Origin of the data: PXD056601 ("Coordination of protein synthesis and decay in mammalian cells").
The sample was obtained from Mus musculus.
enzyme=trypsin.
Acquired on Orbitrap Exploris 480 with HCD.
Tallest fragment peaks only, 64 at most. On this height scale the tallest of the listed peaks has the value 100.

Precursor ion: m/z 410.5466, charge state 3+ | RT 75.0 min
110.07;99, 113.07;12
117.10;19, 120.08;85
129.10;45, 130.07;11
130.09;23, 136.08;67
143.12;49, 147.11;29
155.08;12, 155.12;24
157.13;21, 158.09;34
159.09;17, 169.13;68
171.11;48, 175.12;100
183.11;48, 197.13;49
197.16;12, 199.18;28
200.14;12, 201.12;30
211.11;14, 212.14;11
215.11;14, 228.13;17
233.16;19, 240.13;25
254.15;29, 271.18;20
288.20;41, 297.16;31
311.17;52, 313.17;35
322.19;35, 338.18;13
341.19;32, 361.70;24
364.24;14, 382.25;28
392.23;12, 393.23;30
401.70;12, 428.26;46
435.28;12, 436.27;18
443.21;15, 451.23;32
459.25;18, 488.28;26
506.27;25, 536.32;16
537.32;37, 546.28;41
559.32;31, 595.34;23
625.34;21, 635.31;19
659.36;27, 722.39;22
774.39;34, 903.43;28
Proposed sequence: VQVEDLSHFR
Conf.: 0.99
Modifications: none
Elemental formula: C54H84N16O17
Explained intensity: 29%
Bonds covered: 8 of 9
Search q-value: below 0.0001
Protein match: 5-cytosine rRNA methyltransferase NSUN4 (Nsun4, Q9CZ57)
Residues: 333-342
Protein's organism: Mus musculus
Annotated peaks: 175.12 y1 +R; 322.19 y2 +F; 459.25 y3 +H; 546.28 y4 +S; 659.36 y5 +L; 774.39 y6 +D; 903.43 y7 +E; 228.13 b2 +VQ; 158.09 y1-17; 443.21 y7-18(2+); 211.11 b2-17; 200.14 a2; 338.18 LSH internal; 110.07 imm H; 120.08 imm F